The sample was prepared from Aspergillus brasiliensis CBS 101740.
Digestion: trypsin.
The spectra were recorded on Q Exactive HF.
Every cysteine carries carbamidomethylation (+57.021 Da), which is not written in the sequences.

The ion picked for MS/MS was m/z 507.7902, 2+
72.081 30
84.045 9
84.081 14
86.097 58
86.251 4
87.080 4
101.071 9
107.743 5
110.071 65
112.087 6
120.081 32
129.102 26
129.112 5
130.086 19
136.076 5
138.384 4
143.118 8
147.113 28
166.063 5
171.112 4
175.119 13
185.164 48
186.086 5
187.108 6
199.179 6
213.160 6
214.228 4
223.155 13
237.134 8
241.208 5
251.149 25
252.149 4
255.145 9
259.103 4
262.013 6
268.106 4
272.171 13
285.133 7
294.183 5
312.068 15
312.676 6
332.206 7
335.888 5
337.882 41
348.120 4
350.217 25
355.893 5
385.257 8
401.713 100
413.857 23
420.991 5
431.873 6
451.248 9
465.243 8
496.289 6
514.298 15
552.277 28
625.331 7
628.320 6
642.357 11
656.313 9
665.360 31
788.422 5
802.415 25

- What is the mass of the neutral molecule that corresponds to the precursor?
  1013.566 Da, the result of (m/z minus 1.00728) times 2.

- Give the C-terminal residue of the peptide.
  It is lysine (K).

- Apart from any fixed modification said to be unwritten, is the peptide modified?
  Negative.

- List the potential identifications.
  LVHLSNGFK
Estimated probability: 99%

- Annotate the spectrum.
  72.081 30 V immonium
84.045 9 none
84.081 14 K-NH3 immonium
86.097 58 L/I immonium
86.251 4 none
87.080 4 none
101.071 9 none
107.743 5 none
110.071 65 H immonium
112.087 6 none
120.081 32 F immonium
129.102 26 y(1)-H2O
129.112 5 none
130.086 19 y(1)-NH3
136.076 5 none
138.384 4 none
143.118 8 none
147.113 28 y(1)
166.063 5 none
171.112 4 none
175.119 13 none
185.164 48 a(2)
186.086 5 none
187.108 6 none
199.179 6 none
213.160 6 b(2)
214.228 4 none
223.155 13 int HL-CO
237.134 8 int VH
241.208 5 none
251.149 25 int HL
252.149 4 none
255.145 9 none
259.103 4 int SNG
262.013 6 none
268.106 4 none
272.171 13 none
285.133 7 none
294.183 5 y(2)
312.068 15 none
312.676 6 none
332.206 7 b(3)-H2O
335.888 5 none
337.882 41 none
348.120 4 none
350.217 25 b(3)
355.893 5 none
385.257 8 none
401.713 100 y(7)^2+
413.857 23 none
420.991 5 none
431.873 6 none
451.248 9 y(8)^2+
465.243 8 y(4)
496.289 6 none
514.298 15 none
552.277 28 y(5)
625.331 7 none
628.320 6 none
642.357 11 none
656.313 9 none
665.360 31 y(6)
788.422 5 none
802.415 25 y(7)

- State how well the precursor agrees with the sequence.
  From the calculated m/z, 507.7902, an error of 0.0 ppm follows.

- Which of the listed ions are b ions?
  b2 and b3.

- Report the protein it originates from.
  Fatty acid synthase subunit beta (ASPBRDRAFT_194025, A0A1L9UV02), residues 1373 to 1381.